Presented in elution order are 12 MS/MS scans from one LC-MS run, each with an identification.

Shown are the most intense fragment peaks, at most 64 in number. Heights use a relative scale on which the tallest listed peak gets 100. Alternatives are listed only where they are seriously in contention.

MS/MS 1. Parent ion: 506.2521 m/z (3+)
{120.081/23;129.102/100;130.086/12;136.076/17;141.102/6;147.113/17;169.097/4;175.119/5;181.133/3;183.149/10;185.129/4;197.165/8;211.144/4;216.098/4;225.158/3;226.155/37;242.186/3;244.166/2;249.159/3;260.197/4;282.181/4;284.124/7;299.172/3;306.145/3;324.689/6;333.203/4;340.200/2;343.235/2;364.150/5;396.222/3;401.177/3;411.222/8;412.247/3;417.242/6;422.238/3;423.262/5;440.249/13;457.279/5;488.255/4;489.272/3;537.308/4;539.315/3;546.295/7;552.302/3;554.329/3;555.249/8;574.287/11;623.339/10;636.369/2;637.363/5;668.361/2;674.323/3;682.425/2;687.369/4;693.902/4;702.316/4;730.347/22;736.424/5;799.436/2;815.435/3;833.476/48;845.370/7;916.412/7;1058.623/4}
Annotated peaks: 147.113 is y1, 539.315 is y4, 668.361 is y5, 815.435 is y6, 401.177 is b3, 555.249 is b5, 702.316 is b6, 129.102 is y1-H2O, 130.086 is y1-NH3, 674.323 is a6, 120.081 is imm F, 136.076 is imm Y
Candidates:
1. RDEPGFFETYKK (firm)
Modified residues: none
Theoretical neutral mass: 1515.7358 Da
Precursor mass error: -0.9 ppm
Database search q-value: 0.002
Another precursor seems to contribute: KITNPKPIAEYIK, 3+, precursor 505.64. Ions: 242.186 is b2, 260.197 is y2, 343.235 is b3, 423.262 is y3, 457.279 is b4, 552.302 is y4, 554.329 is b5, 623.339 is y5, 682.425 is b6, 736.424 is y6, 833.476 is y7, 1058.623 is y9

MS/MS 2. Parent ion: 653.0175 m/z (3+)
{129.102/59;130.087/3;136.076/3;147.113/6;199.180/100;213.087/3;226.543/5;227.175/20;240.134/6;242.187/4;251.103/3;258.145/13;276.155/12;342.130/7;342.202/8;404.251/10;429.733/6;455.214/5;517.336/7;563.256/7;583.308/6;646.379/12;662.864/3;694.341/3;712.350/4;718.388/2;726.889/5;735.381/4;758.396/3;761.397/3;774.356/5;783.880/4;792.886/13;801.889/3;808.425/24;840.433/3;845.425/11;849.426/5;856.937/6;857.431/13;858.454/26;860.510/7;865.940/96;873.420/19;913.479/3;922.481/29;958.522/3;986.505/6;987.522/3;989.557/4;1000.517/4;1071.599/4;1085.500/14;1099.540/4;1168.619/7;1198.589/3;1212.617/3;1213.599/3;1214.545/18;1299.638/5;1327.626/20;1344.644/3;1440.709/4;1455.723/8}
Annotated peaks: 147.113 is y1, 276.155 is y2, 404.251 is y3, 517.336 is y4, 646.379 is y5, 761.397 is y6, 858.454 is y7, 429.733 is y7++, 1168.619 is y10, 662.864 is y11++, 726.889 is y12++, 808.425 is y13++, 865.940 is y14++, 922.481 is y15++, 227.175 is b2, 342.202 is b3, 1000.517 is b8, 1440.709 is b12, 129.102 is y1-H2O, 130.087 is y1-NH3, 258.145 is y2-H2O, 718.388 is y12-NH3++, 856.937 is y14-H2O++, 857.431 is y14-NH3++, 913.479 is y15-H2O++, 712.350 is b12-NH3++, 199.180 is a2, 213.087 is internal PD, 242.187 is internal LK, 342.130 is internal PDE, 455.214 is internal PDEL, 563.256 is internal DYQR, 583.308 is internal PDELK, 136.076 is imm Y
Candidates:
1. IIDYQRPNVPDELKEK (firm)
Modified residues: none
Theoretical neutral mass: 1956.0316 Da
Precursor mass error: -0.5 ppm
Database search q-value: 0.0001

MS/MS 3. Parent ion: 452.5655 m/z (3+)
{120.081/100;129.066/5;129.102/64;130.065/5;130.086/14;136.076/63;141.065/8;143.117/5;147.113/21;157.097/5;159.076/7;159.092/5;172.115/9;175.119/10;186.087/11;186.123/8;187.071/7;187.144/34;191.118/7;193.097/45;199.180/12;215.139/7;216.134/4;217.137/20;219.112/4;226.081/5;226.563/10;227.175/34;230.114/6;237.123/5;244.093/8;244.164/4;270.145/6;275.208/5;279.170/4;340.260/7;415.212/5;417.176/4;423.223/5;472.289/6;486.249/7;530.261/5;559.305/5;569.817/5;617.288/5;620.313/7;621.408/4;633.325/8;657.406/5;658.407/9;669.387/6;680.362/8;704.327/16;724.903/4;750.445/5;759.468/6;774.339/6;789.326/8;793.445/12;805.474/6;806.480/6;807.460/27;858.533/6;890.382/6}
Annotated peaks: 147.113 is y1, 423.223 is y3, 680.362 is y5, 793.445 is y6, 129.102 is y1-H2O, 130.086 is y1-NH3, 559.305 is y9-H2O++, 193.097 is a2, 120.081 is imm F, 136.076 is imm Y
Candidates:
1. GYENVIEKFEK (good)
Modified residues: none
Theoretical neutral mass: 1354.6769 Da
Precursor mass error: -1.6 ppm
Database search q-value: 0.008

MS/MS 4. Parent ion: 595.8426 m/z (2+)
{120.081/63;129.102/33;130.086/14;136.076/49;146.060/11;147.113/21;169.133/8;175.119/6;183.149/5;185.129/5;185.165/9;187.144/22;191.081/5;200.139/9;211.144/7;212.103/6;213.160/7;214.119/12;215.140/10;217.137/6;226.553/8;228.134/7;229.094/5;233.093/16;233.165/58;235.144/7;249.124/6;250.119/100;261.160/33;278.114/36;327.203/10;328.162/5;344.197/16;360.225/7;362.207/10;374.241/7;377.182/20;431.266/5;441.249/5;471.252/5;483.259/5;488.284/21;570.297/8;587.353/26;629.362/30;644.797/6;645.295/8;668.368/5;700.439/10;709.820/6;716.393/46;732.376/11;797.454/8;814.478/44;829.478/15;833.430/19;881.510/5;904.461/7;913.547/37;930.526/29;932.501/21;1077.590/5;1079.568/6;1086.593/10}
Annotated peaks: 147.113 is y1, 360.225 is y3, 629.362 is y6, 716.393 is y7, 829.478 is y8, 930.526 is y9, 1077.590 is y10, 261.160 is b2, 362.207 is b3, 129.102 is y1-H2O, 130.086 is y1-NH3, 344.197 is b3-H2O, 233.165 is a2, 483.259 is internal PTANV, 120.081 is imm F
Candidates:
1. LFTISPTANVK (firm)
Modified residues: none
Theoretical neutral mass: 1189.6707 Da
Precursor mass error: -0.0 ppm
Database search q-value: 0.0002
Another precursor seems to contribute: NYVNIVNNLK, 2+, precursor 595.83. Ions: 278.114 is b2, 374.241 is y3, 377.182 is b3, 488.284 is y4, 587.353 is y5, 700.439 is y6, 814.478 is y7, 913.547 is y8

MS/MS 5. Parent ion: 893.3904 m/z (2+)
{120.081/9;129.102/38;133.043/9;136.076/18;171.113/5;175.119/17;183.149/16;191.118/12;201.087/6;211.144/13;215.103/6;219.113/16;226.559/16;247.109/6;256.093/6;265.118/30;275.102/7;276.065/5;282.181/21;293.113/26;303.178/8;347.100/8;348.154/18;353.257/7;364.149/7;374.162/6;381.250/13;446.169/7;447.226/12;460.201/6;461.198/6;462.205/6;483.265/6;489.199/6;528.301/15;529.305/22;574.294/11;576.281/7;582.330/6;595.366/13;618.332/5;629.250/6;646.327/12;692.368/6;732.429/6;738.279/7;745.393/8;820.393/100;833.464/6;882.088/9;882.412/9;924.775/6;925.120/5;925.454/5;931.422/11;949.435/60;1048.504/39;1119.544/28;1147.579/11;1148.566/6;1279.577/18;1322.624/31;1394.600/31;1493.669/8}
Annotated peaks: 175.119 is y1, 303.178 is y3, 820.393 is y8, 949.435 is y9, 1048.504 is y10, 1119.544 is y11, 1279.577 is y12, 1394.600 is y13, 1493.669 is y14, 293.113 is b2, 738.279 is b6, 931.422 is y9-H2O, 275.102 is b2-H2O, 489.199 is b4-H2O, 265.118 is a2, 171.113 is internal AV, 201.087 is internal EA, 215.103 is internal VD, 276.065 is internal DC[Carbamidomethyl], 347.100 is internal DC[Carbamidomethyl]A, 446.169 is internal VDC[Carbamidomethyl]A, 120.081 is imm F, 133.043 is imm C(cam), 136.076 is imm Y
Candidates:
1. EYVDC[Carbamidomethyl]AVEPFSGEAGR (firm)
Modified residues: carbamidomethylation on C5
Theoretical neutral mass: 1784.7676 Da
Precursor mass error: -0.7 ppm
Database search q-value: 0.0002

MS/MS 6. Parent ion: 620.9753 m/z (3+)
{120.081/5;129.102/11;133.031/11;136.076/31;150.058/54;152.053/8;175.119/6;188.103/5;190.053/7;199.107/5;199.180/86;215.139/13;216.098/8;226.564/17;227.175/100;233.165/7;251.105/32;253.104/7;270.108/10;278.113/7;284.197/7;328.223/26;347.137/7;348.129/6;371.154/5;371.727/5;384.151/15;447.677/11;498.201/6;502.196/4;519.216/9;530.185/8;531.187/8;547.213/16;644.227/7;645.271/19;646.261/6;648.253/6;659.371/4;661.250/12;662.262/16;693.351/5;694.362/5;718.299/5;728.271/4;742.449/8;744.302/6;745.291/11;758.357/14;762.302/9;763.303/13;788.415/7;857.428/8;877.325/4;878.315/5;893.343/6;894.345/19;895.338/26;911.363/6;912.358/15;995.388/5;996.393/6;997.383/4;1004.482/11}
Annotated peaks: 175.119 is y1, 659.371 is y5, 788.415 is y6, 1004.482 is y8, 216.098 is b3++, 645.271 is b5, 758.357 is b6, 857.428 is b7
Candidates:
1. RNC[Carbamidomethyl]VDLVSEEELLER (good)
Modified residues: carbamidomethylation on C3
Theoretical neutral mass: 1859.9047 Da
Precursor mass error: -0.4 ppm
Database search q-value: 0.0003

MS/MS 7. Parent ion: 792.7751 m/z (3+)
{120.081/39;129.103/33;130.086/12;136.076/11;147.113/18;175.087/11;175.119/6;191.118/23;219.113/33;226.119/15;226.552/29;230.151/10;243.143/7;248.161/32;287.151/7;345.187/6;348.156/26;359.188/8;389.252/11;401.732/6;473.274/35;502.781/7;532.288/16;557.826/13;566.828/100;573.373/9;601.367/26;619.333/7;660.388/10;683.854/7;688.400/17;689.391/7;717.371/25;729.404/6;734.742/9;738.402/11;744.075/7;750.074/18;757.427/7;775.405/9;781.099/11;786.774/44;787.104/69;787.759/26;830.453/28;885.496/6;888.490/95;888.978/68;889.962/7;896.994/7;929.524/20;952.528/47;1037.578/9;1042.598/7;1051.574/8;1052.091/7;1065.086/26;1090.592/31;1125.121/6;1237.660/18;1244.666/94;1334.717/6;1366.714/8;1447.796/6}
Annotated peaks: 147.113 is y1, 248.161 is y2, 473.274 is y4, 601.367 is y5, 566.828 is y9++, 1334.717 is y11, 1447.796 is y12, 717.371 is b6, 359.188 is b6++, 830.453 is b7, 929.524 is b8, 1042.598 is b9, 1244.666 is b11, 757.427 is b13++, 952.528 is b16++, 1065.086 is b18++, 129.103 is y1-H2O, 130.086 is y1-NH3, 230.151 is y2-H2O, 557.826 is y9-H2O++, 287.151 is b2-NH3, 786.774 is parent-H2O+++, 787.104 is parent-NH3+++, 226.119 is internal PQ, 532.288 is internal DIRF, 120.081 is imm F
Candidates:
1. FREGNLIVLSDIRFDKPQTK (firm)
Modified residues: none
Theoretical neutral mass: 2375.2961 Da
Precursor mass error: +3.1 ppm
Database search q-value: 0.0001

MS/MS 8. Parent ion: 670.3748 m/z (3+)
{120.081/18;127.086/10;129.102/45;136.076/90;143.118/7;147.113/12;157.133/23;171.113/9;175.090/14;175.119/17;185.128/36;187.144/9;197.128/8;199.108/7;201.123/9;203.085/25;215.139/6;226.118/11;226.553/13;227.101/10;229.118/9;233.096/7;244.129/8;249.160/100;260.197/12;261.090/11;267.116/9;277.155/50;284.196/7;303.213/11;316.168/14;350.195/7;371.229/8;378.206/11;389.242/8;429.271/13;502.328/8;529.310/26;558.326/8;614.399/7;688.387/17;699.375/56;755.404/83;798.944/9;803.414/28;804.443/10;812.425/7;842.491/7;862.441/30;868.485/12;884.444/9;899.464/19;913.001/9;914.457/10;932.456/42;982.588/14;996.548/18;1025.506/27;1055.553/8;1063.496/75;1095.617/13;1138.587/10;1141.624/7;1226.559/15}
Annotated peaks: 175.119 is y1, 303.213 is y2, 529.310 is y4, 755.404 is y6, 378.206 is y6++, 868.485 is y7, 996.548 is y8, 1095.617 is y9, 798.944 is y13++, 913.001 is y15++, 185.128 is b2, 284.196 is b3, 1141.624 is b10, 157.133 is a2, 371.229 is internal LEK
Candidates:
1. LAVEMLEKVQIPEPEKR (firm)
Modified residues: none
Theoretical neutral mass: 2008.1027 Da
Precursor mass error: -0.1 ppm
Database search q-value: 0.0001
Another precursor seems to contribute: LYMEDGEIELK, 2+, precursor 670.33. Ions: 147.113 is y1, 260.197 is y2, 277.155 is b2, 389.242 is y3, 688.387 is y6, 803.414 is y7, 932.456 is y8, 1063.496 is y9, 1226.559 is y10

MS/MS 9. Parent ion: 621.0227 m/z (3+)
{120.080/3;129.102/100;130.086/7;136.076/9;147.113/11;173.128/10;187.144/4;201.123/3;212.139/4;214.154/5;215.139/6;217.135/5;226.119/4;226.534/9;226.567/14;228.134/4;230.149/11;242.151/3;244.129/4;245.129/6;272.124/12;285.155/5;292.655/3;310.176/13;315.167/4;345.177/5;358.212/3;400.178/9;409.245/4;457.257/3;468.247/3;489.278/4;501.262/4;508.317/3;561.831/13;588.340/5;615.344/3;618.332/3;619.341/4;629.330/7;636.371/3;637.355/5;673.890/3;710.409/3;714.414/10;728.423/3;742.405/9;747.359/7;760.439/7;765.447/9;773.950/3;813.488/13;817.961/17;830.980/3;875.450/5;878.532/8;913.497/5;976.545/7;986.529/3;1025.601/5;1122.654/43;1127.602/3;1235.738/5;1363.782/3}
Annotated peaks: 489.278 is y5, 618.332 is y6, 747.359 is y7, 875.450 is y8, 636.371 is y12++, 773.950 is y14++, 830.980 is y15++, 201.123 is b2, 315.167 is b3, 760.439 is b7, 765.447 is y14-NH3++, 173.128 is a2, 615.344 is parent-NH3+++, 120.080 is imm F
Candidates:
1. SLNKFLGLLKEEGSAVR (good)
Modified residues: none
Theoretical neutral mass: 1860.0469 Da
Precursor mass error: -0.3 ppm
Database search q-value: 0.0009

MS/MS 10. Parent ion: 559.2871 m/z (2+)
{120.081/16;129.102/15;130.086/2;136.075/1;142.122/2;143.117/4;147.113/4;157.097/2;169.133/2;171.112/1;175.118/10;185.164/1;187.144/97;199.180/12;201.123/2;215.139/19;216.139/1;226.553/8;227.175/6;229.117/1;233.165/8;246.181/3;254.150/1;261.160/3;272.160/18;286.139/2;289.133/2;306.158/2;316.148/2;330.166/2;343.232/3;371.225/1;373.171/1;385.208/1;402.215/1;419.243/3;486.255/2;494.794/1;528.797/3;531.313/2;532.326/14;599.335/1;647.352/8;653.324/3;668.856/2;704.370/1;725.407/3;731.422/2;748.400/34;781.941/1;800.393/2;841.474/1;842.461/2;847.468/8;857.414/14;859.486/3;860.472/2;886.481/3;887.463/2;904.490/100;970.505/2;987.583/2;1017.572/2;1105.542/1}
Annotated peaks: 175.118 is y1, 653.324 is y5, 800.393 is y6, 857.414 is y7, 970.505 is y8, 261.160 is b2, 647.352 is b6-H2O, 233.165 is a2, 120.081 is imm F, 136.075 is imm Y
Candidates:
1. FLGFTVYDR (good)
Modified residues: none
Theoretical neutral mass: 1116.5604 Da
Precursor mass error: -0.7 ppm
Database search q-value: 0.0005
Another precursor seems to contribute: TLGVTDLIMR, 2+, precursor 559.82. Ions: 215.139 is b2, 272.160 is b3, 306.158 is y2, 371.225 is b4, 419.243 is y3, 532.326 is y4, 748.400 is y6, 847.468 is y7, 904.490 is y8, 1017.572 is y9

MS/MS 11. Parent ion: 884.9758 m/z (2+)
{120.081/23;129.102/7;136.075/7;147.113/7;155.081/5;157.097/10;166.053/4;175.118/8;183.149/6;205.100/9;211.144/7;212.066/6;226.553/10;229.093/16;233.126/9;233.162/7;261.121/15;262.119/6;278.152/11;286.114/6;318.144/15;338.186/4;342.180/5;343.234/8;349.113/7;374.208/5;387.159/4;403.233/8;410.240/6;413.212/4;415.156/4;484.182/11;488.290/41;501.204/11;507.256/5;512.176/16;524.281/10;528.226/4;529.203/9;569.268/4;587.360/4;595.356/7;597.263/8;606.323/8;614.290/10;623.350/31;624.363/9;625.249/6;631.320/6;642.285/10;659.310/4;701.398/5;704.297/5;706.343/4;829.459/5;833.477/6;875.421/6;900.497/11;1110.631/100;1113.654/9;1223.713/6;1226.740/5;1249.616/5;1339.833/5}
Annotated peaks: 147.113 is y1, 278.152 is y2, 488.290 is y4, 587.360 is y5, 701.398 is y6, 829.459 is y7, 900.497 is y8, 1110.631 is y10, 1223.713 is y11, 229.093 is b2, 286.114 is b3, 659.310 is b6, 129.102 is y1-H2O, 374.208 is y3-NH3, 212.066 is b2-NH3, 528.226 is b5-H2O, 529.203 is b5-NH3, 642.285 is b6-NH3, 631.320 is a6, 155.081 is internal GP, 183.149 is internal IP-CO, 211.144 is internal IP, 233.126 is internal PY-CO, 261.121 is internal PY, 318.144 is internal GPY, 342.180 is internal QNV, 410.240 is internal PIAQ, 413.212 is internal AQNV, 524.281 is internal PIAQN, 623.350 is internal PIAQNV, 136.075 is imm Y
Candidates:
1. NNGPYIPIAQNVPIMK (firm)
Modified residues: none
Theoretical neutral mass: 1767.9342 Da
Precursor mass error: +1.6 ppm
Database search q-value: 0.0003

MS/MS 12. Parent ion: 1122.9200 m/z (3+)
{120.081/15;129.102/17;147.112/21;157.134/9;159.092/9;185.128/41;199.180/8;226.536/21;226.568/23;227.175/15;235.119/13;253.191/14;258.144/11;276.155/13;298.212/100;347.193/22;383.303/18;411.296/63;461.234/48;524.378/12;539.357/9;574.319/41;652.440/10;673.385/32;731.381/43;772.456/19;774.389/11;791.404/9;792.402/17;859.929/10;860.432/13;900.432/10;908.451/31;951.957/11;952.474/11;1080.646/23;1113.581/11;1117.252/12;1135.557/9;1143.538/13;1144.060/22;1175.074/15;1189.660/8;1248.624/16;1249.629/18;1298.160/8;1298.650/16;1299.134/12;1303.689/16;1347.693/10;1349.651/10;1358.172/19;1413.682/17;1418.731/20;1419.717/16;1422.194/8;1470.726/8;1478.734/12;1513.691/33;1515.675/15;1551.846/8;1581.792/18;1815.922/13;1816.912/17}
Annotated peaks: 147.112 is y1, 276.155 is y2, 347.193 is y3, 461.234 is y4, 574.319 is y5, 673.385 is y6, 772.456 is y7, 1189.660 is y11, 1303.689 is y12, 1418.731 is y13, 1581.792 is y14, 791.404 is y14++, 859.929 is y15++, 1815.922 is y16, 908.451 is y16++, 951.957 is y17++, 1144.060 is y20++, 1358.172 is y24++, 1422.194 is y25++, 1478.734 is y26++, 185.128 is b2, 298.212 is b3, 411.296 is b4, 524.378 is b5, 652.440 is b6, 1080.646 is b10, 1551.846 is b14, 1175.074 is b21++, 1248.624 is b22++, 1298.160 is b23++, 1347.693 is b24++, 129.102 is y1-H2O, 258.144 is y2-H2O, 1135.557 is y20-NH3++, 1349.651 is y24-NH3++, 1413.682 is y25-NH3++, 157.134 is a2, 383.303 is a4, 1117.252 is parent-NH3+++, 199.180 is internal LL-CO, 227.175 is internal LL, 235.119 is internal PH, 120.081 is imm F, 159.092 is imm W, 860.432 is y15++ iso1, 1298.650 is b23++ iso1, 1816.912 is y16 iso1
Candidates:
1. IALLLQGKNEPTWSPHYDNGNFVVVINAEK (firm)
Modified residues: none
Theoretical neutral mass: 3365.7408 Da
Precursor mass error: -0.8 ppm
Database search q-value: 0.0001

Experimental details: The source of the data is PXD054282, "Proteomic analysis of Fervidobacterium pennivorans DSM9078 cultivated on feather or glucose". Source organism: Fervidobacterium pennivorans DSM 9078. Sample details: strain: DSM 9078; genome: CP003260. Peptides were generated by digestion with trypsin. Analysis was carried out on Orbitrap Exploris 480.